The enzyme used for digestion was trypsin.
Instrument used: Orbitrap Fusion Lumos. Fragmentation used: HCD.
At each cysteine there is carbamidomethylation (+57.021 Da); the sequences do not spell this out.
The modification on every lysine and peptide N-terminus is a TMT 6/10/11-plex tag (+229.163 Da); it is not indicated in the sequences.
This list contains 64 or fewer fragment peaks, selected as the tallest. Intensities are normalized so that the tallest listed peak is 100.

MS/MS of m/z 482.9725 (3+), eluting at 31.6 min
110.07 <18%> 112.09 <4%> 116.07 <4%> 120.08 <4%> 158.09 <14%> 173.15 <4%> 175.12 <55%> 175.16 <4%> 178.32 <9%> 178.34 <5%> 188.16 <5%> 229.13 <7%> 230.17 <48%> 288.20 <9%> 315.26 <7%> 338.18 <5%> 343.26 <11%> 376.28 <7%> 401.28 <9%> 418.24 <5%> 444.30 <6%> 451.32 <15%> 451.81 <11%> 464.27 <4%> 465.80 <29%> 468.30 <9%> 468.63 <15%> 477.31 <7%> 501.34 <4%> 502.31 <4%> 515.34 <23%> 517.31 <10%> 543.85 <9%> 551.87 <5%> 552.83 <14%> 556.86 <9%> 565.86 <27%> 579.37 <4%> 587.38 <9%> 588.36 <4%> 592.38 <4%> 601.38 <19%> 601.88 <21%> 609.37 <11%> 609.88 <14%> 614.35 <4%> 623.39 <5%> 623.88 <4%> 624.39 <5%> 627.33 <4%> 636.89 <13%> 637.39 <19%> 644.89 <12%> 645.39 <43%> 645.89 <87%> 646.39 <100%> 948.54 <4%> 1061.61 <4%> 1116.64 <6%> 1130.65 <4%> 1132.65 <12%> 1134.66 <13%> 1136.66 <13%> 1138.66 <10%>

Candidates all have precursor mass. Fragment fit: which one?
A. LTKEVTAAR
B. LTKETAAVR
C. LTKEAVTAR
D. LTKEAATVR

Best fit: A

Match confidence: confident, 99%
Explained peaks:
ion	m/z
y1	175.12
intact tag	230.17
b4++	465.80
b6++	565.86
b5++	515.34
b7++ isotope	601.88
b7++	601.38
y1-NH3	158.09
y8++	552.83
b1	343.26
y5	517.31
b3++	401.28
b6-H2O++	556.86
a1	315.26
y2-NH3	229.13
b2	444.30
y4	418.24
b7-H2O++	592.38
y7++	502.31
immonium R-NH3	112.09